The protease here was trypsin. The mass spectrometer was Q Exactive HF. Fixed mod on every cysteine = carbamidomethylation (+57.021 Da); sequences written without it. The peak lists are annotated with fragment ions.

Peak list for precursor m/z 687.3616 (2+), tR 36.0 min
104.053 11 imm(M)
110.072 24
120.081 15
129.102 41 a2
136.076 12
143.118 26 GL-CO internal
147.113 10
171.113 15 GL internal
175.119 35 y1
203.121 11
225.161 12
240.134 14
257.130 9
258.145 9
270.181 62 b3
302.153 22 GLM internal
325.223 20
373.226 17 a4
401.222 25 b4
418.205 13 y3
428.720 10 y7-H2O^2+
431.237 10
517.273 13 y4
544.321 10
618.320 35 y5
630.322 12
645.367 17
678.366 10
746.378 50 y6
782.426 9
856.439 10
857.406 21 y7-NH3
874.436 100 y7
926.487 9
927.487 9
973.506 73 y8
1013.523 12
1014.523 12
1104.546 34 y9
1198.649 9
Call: VGLMVQQTVNER (99%)
Modifications: none | Chemical formula: C57H100N18O19S | Share of listed intensity explained: 69% | Bond coverage: 8 of 11 | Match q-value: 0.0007